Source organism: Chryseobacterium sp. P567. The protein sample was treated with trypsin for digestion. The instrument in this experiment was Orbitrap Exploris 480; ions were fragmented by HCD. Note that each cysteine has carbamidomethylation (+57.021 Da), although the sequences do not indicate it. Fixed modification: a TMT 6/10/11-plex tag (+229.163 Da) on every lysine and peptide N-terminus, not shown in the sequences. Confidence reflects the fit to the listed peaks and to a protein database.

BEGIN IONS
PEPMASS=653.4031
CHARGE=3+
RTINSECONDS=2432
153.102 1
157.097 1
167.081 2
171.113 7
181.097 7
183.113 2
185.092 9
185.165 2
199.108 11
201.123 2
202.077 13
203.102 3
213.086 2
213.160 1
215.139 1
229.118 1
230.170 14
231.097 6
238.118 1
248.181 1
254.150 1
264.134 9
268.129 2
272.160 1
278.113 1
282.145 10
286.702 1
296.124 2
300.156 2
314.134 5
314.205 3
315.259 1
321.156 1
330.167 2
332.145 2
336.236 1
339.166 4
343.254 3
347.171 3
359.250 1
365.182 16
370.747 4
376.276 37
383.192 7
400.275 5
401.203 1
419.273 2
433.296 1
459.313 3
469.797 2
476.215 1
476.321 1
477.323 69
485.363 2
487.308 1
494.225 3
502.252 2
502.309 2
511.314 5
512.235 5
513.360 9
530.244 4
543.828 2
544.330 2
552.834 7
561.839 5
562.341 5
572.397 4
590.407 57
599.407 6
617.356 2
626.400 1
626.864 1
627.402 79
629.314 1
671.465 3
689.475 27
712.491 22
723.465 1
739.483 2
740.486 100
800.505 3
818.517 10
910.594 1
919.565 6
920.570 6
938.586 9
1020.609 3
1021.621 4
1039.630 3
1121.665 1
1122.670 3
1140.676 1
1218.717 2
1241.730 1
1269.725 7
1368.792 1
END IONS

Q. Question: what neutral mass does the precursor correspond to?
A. 1957.187 Da [(m/z − 1.00728) × 3].

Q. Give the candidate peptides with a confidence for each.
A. LGLNIPTTTEVLTK
Conf.: 99%

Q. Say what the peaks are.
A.
171.11  internal GL
181.10  internal PT-H2O
185.09  internal TT-H2O
185.17  internal VL-CO
199.11  internal PT
201.12  internal EV-CO
203.10  internal TT
213.09  internal TE-H2O
213.16  internal VL
215.14  internal LT
229.12  internal EV
230.17  intact tag
231.10  internal TE
282.15  internal PTT-H2O
286.70  y3-H2O^2+
300.16  internal PTT
314.13  internal TTE-H2O
314.21  internal VLT
315.26  a1
330.17  internal TEV
332.15  internal TTE
336.24  y4-H2O^2+
343.25  b1
359.25  y1-NH3
376.28  y1
400.28  b2
401.20  internal PTTT
459.31  y2-H2O
477.32  y2
485.36  a3
513.36  b3
530.24  internal PTTTE
572.40  y3-H2O
590.41  y3
599.41  a4
627.40  b4
629.31  internal PTTTEV
671.47  y4-H2O
689.48  y4
712.49  a5
723.47  b5-NH3
740.49  b5
800.51  y5-H2O
818.52  y5
910.59  a7
919.57  y6
920.57  b7-H2O
938.59  b7
1020.61  y7
1021.62  b8-H2O
1039.63  b8
1121.67  y8
1122.67  b9-H2O
1140.68  b9
1218.72  y9
1241.73  a10
1269.73  b10
1368.79  b11

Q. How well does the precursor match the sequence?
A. Theory gives m/z 653.4028; the error is then +0.5 ppm.

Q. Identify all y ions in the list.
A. y1, y2, y3, y4, y5, y6, y7, y8 and y9.

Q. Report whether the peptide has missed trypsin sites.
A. No missed cleavages.

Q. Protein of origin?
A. DNA-directed RNA polymerase subunit beta (rpoB, A0A1Z3W4T4, Chryseobacterium indologenes), residues 372 to 385 (not unique: other genes encoding it, 1).